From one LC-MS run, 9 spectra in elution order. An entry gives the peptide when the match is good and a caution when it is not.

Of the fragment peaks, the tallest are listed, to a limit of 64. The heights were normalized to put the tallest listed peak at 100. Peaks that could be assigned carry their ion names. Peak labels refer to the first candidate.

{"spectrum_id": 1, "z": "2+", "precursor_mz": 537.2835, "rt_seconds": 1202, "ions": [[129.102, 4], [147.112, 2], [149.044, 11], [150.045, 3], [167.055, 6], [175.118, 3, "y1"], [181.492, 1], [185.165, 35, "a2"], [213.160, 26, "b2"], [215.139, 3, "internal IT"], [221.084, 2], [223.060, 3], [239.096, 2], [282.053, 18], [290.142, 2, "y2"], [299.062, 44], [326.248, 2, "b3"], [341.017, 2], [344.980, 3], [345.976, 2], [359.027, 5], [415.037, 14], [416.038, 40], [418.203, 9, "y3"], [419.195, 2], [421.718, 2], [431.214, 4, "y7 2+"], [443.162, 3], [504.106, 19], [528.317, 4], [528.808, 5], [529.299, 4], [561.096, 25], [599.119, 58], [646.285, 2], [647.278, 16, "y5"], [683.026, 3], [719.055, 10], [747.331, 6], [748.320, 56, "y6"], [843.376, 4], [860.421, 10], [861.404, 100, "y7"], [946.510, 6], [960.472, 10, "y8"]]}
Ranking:
1. IVITNDQN[+0.9840]R (prob. 90%)
2. IVITNDQ[+0.9840]NR (prob. 10%)
Too few site-determining ions to place the modification firmly.
Mods: deamidation on N8 | Matched intensity: 45% | Bonds covered: 7 of 8 | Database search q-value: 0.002 | Order not fixed by the main ion series: N5-D6

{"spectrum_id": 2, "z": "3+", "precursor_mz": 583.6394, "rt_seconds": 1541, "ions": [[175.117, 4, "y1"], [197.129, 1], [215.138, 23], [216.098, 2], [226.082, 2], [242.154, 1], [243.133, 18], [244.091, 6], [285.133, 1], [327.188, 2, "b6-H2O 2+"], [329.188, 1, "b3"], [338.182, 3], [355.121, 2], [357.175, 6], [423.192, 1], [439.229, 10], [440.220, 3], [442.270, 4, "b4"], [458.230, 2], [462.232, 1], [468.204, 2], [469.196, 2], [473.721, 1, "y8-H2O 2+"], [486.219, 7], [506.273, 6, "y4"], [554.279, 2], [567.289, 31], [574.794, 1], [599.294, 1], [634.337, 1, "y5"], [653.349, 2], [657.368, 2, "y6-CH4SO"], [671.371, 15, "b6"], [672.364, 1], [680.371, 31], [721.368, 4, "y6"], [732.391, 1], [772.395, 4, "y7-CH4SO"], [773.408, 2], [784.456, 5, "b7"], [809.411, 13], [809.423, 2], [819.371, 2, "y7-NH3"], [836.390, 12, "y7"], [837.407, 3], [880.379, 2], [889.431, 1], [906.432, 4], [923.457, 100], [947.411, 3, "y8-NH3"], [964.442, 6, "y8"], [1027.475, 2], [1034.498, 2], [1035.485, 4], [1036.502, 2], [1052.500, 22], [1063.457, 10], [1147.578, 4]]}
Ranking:
1. KAEITQIQDSQAM[+15.9949]IR isolated at M+1 (prob. 99%)
Mods: oxidation on M13 | Matched intensity: 18% | Bonds covered: 9 of 14 | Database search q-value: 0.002 | Order not fixed by the main ion series: K1-E3, T5-Q6, A12-I14

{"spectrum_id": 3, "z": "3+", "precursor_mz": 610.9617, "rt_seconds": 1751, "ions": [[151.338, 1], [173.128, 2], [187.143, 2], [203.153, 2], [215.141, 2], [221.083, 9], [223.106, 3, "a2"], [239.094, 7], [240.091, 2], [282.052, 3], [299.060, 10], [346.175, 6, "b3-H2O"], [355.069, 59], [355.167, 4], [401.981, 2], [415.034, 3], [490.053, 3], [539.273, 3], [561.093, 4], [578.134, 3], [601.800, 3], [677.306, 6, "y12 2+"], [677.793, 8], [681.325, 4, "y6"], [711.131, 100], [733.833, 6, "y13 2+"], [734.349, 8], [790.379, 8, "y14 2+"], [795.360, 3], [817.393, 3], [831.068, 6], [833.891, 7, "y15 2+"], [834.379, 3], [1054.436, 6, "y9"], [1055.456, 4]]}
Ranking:
1. YSLIGNKDEEAANYSR isolated at M+1 (prob. 90%)
Mods: none | Matched intensity: 15% | Bonds covered: 6 of 15 | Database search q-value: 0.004 | Order not fixed by the main ion series: G5-K7, D8-E10, A11-R16

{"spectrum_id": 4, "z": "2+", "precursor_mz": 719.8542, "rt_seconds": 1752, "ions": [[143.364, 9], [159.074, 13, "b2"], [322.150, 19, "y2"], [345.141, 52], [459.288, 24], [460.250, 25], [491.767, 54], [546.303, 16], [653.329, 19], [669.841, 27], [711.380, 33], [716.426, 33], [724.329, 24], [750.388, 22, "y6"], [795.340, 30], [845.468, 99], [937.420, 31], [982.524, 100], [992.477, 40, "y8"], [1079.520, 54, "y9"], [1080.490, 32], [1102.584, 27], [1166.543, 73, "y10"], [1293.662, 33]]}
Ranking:
1. SALSSNQDSLIM[+15.9949]R isolated at M+1 (prob. 99%)
Mods: oxidation on M12 | Matched intensity: 25% | Bonds covered: 6 of 12 | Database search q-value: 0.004 | Order not fixed by the main ion series: S1-A2, N6-Q7, D8-I11, M12-R13

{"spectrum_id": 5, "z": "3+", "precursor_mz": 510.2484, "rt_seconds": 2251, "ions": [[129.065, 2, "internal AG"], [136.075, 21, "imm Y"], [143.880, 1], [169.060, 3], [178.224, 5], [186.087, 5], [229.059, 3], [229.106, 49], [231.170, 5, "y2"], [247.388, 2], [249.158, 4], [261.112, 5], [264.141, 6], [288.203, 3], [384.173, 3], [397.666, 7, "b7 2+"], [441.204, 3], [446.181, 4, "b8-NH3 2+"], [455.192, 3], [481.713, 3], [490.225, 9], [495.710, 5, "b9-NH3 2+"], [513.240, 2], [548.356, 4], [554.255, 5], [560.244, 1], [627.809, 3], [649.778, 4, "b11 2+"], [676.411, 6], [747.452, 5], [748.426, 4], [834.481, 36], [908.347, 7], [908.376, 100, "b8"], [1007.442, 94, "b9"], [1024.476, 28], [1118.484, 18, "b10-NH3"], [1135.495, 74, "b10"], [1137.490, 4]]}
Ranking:
1. HAGHNNYNVQYLV (prob. 65%)

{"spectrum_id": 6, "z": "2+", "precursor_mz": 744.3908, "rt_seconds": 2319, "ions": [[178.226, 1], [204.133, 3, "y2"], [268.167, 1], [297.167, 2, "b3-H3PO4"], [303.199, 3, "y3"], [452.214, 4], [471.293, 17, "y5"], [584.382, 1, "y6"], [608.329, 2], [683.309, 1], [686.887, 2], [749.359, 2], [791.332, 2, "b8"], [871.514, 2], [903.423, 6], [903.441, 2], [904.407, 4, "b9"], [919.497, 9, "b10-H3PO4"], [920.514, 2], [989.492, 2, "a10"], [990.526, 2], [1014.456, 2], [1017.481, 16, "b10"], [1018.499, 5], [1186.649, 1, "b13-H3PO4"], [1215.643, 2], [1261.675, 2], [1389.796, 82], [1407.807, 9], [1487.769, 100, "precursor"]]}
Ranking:
1. RAS[+79.9663]GGPNALLPAVGK (prob. 85%)
Mods: phosphorylation on S3 | Matched intensity: 55% | Bonds covered: 5 of 14 | Order not fixed by the main ion series: R1-A8, P11-A12, G14-K15

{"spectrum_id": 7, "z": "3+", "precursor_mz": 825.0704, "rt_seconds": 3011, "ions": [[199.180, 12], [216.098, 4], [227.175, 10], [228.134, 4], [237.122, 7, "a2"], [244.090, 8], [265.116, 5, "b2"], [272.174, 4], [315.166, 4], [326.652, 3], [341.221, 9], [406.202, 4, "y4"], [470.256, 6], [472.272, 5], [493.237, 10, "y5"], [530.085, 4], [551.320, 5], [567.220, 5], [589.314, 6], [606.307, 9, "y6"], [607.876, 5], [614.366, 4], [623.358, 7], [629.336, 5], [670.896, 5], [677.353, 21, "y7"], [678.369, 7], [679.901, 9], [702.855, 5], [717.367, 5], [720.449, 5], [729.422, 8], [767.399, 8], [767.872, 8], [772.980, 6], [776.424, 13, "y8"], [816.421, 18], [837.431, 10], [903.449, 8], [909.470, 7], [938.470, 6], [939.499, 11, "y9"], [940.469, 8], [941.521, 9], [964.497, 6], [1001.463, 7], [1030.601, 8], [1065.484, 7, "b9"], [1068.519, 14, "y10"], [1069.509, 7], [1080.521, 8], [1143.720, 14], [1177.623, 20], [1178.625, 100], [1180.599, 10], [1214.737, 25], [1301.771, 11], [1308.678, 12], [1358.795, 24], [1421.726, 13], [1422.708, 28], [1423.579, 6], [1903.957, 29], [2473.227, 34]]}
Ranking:
1. YTGLEKPEM[+15.9949]PELEYVALSSGSR isolated at M+1 (prob. 85%)
Mods: oxidation on M9 | Matched intensity: 14% | Bonds covered: 9 of 21 | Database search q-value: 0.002 | Order not fixed by the main ion series: Y1-T2, G3-M9, P10-L12, S19-R22

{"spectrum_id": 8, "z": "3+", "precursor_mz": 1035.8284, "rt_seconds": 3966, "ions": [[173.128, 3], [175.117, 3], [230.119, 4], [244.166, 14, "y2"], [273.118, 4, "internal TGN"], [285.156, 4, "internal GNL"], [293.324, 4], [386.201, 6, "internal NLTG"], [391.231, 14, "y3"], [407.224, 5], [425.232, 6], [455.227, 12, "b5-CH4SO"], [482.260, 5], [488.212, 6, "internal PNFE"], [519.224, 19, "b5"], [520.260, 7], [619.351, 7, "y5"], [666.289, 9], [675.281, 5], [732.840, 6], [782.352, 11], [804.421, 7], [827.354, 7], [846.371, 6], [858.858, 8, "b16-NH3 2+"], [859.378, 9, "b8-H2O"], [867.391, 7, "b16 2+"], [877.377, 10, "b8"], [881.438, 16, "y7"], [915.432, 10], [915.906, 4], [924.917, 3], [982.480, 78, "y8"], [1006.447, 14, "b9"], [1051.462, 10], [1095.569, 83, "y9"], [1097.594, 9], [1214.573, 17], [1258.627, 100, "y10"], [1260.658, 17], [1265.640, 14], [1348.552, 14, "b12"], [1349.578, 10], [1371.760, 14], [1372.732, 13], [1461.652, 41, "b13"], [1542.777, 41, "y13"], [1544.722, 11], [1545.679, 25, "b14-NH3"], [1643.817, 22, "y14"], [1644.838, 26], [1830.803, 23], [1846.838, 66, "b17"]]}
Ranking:
1. KGEGM[+15.9949]PNFENNNLTGNLYITFDVEFPK isolated at M+1 (prob. 99%)
Mods: oxidation on M5 | Matched intensity: 70% | Bonds covered: 14 of 26 | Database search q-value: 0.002 | Order not fixed by the main ion series: K1-M5, P6-F8, G15-N16, F21-D22, V23-E24, P26-K27

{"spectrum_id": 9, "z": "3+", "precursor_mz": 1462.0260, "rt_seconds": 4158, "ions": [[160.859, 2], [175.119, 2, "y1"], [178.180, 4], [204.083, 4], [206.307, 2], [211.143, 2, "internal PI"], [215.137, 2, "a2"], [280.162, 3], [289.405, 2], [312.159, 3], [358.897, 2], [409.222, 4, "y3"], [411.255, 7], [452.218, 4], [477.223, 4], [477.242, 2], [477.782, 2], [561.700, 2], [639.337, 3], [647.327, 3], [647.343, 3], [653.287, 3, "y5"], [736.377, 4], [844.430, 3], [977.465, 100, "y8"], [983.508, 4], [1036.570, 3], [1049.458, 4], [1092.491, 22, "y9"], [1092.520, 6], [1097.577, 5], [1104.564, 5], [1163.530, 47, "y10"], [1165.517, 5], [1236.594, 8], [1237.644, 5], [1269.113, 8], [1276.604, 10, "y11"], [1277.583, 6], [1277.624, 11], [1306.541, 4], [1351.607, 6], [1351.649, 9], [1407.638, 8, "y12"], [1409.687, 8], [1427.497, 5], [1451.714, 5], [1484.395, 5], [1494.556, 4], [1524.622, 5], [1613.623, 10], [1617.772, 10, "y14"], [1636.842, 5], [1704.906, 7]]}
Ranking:
1. EIFDSLDLDLGQMDVAGLQM[+15.9949]LSDQNPIMIADPNIEDSFR isolated at M+2 (prob. 30%)
2. EIFDSLDLDLGQM[+15.9949]DVAGLQMLSDQNPIMIADPNIEDSFR isolated at M+2 (prob. 30%)
Too few site-determining ions to place the modification firmly.

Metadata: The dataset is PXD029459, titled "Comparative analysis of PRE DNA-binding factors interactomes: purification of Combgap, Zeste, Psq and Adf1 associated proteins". The sample was taken from Drosophila melanogaster. Affinity purification coupled to mass spectrometry was used to identify proteins associated with four Polycomb Response Element DNA-binding factors (Combgap, Psq, Zeste and Adf1) in Drosophila. Nuclear extracts from S2 cells were immunoprecipitated with polyclonal antibodies against each factor or with non-immune rabbit IgG as a control, each in triplicate. S2 nuclear extract immunoprecipitated with antibody-coupled protein A Sepharose, SDS elution, TCA precipitation, SDC reduction/alkylation, trypsin digestion, SDB-RPS StageTip cleanup; nanoLC C18 reverse phase, Orbitrap Fusion Lumos, DDA with HCD. The sample: strain: S2 cells; material: nuclear extract; extract: immunoprecipitation eluate. Digested with trypsin. Measured on Orbitrap Fusion Lumos.